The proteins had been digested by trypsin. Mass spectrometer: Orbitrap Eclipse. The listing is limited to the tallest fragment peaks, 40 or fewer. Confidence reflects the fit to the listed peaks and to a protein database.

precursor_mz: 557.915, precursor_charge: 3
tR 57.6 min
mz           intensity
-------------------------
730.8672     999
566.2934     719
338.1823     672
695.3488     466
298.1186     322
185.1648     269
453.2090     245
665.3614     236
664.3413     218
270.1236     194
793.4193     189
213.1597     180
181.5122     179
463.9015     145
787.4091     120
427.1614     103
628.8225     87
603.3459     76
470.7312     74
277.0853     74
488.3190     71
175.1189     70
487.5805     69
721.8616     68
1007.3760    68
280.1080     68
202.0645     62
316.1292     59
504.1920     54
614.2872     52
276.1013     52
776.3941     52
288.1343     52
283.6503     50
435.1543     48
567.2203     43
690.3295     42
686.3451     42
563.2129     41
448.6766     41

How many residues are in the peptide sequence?
The peptide has 13 residues.

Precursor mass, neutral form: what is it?
Evaluating 3 × (m/z − 1.00728) gives 1670.723 Da.

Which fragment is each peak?
y(1) 175.1189
y(2) 338.1823
y(3) 453.2090
y(4) 566.2934
y(4)^2+ 283.6503
y(5) 665.3614
y(6) 793.4193
y(7)^2+ 470.7312
y(10)^2+ 614.2872
b(2) 316.1292
b(8) 1007.3760
y(6)-NH3 776.3941
b(2)-H2O 298.1186
b(3)-H2O 427.1614
a(2) 288.1343
internal-VL-CO 185.1648
internal-VL 213.1597
internal-M[Oxidation]Q 276.1013
internal-EM[Oxidation] 277.0853
internal-SAEM[Oxidation] 435.1543

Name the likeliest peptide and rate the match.
EWESAEM[Oxidation]QVLDYR [0.99]

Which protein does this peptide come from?
Uncharacterized protein (CHLRE_09g392282v5, A0A2K3DE97), residues 1073 to 1085.

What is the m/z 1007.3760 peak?
m/z 1007.3760 is assigned as b(8), that is, the first 8 residues (EWESAEMQ), charge 1+.

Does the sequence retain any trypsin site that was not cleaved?
The peptide contains none.

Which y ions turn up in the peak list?
y1, y2, y3, y4, y5, y6, y7 and y10.